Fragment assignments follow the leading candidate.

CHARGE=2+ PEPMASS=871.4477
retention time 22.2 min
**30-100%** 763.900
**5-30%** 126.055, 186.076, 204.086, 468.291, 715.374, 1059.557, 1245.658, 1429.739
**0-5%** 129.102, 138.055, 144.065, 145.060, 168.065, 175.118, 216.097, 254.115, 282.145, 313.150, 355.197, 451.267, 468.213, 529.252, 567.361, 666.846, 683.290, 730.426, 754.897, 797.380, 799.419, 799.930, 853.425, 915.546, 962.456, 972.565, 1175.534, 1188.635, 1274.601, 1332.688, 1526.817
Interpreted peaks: 145.060 = b2, 175.118 = y1, 216.097 = b3, 282.145 = int PPS, 313.150 = b4, 451.267 = y4-17, 468.291 = y4, 567.361 = y5, 666.846 = y13^2, 683.290 = b8, 715.374 = y14^2, 730.426 = y6, 754.897 = y15-18^2, 763.900 = y15^2, 799.419 = y16^2, 915.546 = y8, 972.565 = y9, 1175.534 = b13, 1188.635 = y11, 1245.658 = y12, 1274.601 = b14, 1332.688 = y13, 1429.739 = y14
Candidates, best first:
- SGAPPSGESGGKYVPPVR (confident)
Modified residues: none | Monoisotopic mass: 1740.8795 Da | Intensity explained: 78% | Cleavages seen: 13 of 17 | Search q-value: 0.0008 | Source protein: Eukaryotic translation initiation factor 3 subunit A (LOC103510513, A0A1S3D369) | Species: Diaphorina citri | Precursor neutral mass: 1740.881 Da | Residues whose order the peaks leave open: S1-G2, G11-K12, P15-V17

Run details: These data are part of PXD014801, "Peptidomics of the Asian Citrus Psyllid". Source organism: Diaphorina citri. The analysis was done without digesting the sample with a protease. The mass spectrometer was Orbitrap Fusion Lumos.